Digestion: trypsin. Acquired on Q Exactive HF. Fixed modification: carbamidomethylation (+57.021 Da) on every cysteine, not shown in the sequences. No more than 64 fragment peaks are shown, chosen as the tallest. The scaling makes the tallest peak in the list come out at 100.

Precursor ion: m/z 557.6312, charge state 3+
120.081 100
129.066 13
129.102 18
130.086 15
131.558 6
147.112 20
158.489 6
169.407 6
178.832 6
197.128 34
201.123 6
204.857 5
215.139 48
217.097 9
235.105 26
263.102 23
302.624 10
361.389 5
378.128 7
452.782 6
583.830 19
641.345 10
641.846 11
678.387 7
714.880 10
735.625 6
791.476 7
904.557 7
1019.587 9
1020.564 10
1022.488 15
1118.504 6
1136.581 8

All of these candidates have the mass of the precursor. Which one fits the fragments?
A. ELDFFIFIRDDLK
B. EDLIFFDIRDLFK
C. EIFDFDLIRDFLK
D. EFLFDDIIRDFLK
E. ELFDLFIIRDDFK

C, i.e. EIFDFDLIRDFLK. b and y ions matched to peaks: 4 for A, 3 for B, 9 for C, 7 for D and 4 for E.

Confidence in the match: confident, 99%
Marked peaks: 147.112 y1, 678.387 y5, 791.476 y6, 904.557 y7, 452.782 y7²⁺, 1019.587 y8, 583.830 y9²⁺, 641.345 y10²⁺, 714.880 y11²⁺, 129.102 y1-H2O, 130.086 y1-NH3, 215.139 a2, 235.105 internal-FD-CO, 263.102 internal-FD, 378.128 internal-DFD, 120.081 imm F, 641.846 y10²⁺ isotope